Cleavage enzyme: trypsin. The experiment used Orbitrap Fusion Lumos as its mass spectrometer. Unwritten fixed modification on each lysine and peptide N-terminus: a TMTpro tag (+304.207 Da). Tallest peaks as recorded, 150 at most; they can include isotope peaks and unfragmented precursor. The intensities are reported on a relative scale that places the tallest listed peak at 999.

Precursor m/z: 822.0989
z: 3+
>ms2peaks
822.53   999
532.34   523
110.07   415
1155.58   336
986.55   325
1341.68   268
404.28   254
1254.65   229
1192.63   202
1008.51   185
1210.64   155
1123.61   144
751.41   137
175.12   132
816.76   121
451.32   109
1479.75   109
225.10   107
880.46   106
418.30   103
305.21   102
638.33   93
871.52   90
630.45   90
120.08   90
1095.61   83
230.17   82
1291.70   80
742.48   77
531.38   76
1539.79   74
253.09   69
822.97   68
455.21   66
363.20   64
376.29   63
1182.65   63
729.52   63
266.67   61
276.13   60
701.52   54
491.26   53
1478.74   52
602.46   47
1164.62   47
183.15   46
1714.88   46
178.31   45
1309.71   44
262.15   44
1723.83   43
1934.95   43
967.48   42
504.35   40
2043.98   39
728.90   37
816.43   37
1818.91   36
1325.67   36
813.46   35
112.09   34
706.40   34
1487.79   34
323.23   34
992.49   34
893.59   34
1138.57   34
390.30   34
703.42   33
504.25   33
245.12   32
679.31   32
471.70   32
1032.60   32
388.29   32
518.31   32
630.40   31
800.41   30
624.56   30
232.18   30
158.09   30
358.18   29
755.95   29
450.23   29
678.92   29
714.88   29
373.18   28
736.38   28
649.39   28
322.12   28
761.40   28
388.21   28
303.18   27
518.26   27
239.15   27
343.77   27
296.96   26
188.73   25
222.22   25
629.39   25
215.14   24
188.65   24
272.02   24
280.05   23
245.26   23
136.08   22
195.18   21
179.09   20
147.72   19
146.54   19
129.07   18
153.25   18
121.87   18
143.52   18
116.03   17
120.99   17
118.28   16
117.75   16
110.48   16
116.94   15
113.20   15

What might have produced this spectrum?
VQPLEDHSVFQELFQTSR
Estimated confidence: 0.99

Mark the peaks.
110.07: Imm-H
112.09: Imm-R-NH3
120.08: Imm-F
158.09: y1-NH3
175.12: y1
225.10: int. HS
245.12: y2-NH3
253.09: int. DH
262.15: y2
276.13: int. FQ
305.21: tag ion
363.20: y3
376.29: a1
404.28: b1
455.21: int. PLED
491.26: y4
504.25: int. VFQE
504.35: a2
518.26: int. FQEL
532.34: b2
629.39: b3
638.33: y5
679.31: int. PLEDHS
728.90: b10²⁺
742.48: b4
751.41: y6
816.43: parent-NH3³⁺
871.52: b5
880.46: y7
986.55: b6
1008.51: y8
1095.61: a7
1123.61: b7
1155.58: y9
1182.65: a8
1192.63: b8-H2O
1210.64: b8
1254.65: y10
1291.70: b9-H2O
1309.71: b9
1341.68: y11
1478.74: y12
2043.98: y17-NH3

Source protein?
Proliferation marker protein Ki-67 (Mki67, E9PVX6), residues 1669 to 1686.

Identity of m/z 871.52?
m/z 871.52 is due to b5, that is, the first 5 residues (VQPLE), charge 1+.